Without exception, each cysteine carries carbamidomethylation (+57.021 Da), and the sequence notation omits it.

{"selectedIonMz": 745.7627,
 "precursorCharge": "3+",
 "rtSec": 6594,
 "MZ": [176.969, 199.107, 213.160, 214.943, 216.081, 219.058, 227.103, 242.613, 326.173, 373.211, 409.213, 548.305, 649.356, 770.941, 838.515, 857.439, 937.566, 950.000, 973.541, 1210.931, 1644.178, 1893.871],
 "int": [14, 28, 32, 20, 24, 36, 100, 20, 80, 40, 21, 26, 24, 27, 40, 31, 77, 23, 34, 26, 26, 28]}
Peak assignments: 548.305 (y5), 649.356 (y6), 973.541 (y9), 213.160 (b2), 838.515 (b8), 937.566 (b9), 857.439 (y8-NH3), 326.173 (int(VPE))
Proposed peptide: VLLALQEAVPEVVQPTSVQSK, highly likely
Molecular formula: C100H171N25O32; Calculated mass: 2234.2522 Da; Precursor error: +6.3 ppm; Bonds covered: 6 of 20; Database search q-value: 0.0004; From protein: Probable ATP-dependent RNA helicase DDX28 (Ddx28, Q9CWT6); Position in protein: 137-157; Stretches of unproven order: V1-L2, L3-A8, P10-V12, V13-P15, S17-K21

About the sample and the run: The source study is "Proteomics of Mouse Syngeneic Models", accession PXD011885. This one is from Mus musculus. The sample: strain: F9; tumor type: teratocarcinoma; extract: membrane-enriched fraction. Digested with trypsin. MS/MS on Q Exactive, fragmentation by HCD.